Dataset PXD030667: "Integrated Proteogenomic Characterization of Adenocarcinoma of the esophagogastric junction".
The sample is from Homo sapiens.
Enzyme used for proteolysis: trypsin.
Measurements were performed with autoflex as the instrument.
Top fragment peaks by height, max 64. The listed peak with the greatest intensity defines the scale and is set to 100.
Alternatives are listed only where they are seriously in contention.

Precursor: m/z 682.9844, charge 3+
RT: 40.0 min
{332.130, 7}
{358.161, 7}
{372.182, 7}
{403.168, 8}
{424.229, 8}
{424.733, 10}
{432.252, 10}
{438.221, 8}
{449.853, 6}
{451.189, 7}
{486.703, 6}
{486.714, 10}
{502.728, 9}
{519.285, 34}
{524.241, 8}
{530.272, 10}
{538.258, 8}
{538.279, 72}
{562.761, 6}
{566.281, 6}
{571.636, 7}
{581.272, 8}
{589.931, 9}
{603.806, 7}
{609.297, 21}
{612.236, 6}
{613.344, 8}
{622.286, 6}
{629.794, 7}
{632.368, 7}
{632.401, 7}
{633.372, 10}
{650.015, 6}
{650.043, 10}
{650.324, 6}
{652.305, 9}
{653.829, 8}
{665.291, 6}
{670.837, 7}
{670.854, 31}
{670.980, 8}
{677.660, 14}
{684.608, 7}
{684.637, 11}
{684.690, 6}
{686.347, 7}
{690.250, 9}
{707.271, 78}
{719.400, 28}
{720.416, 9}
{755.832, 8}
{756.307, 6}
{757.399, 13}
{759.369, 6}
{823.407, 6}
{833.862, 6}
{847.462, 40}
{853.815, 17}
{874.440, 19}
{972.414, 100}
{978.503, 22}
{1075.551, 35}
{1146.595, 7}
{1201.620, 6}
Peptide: KENS(+79.97)PAPPAPMQSISSGIR
Probability correct: 0.99
Molecular formula: C83H140N25O31PS; Calculated monoisotopic mass: 2045.9605 Da; Explained intensity: 64%; Bond coverage: 10 of 18; Protein: Transmembrane protein 184A (TMEM184A, Q6ZMB5); Precursor neutral mass: 2045.931 Da; Residues the ladder does not order: K1-N3, S4-A6, S16-R19
Annotated peaks: y4 432.252, y5 519.285, y6 632.368, y7 719.400, y8 847.462, y8++ 424.229, y9 978.503, y10 1075.551, y10++ 538.279, y11 1146.595, y13++ 670.854, b3 372.182, b6 707.271, b8++ 451.189, b9 972.414, b9++ 486.714, b5-H3PO4 538.258, b6-H3PO4 609.297, b6-NH3 690.250, b9-H3PO4 874.440, b14-H2O++ 755.832, b15-H3PO4++ 759.369, prec-H3PO4+++ 650.324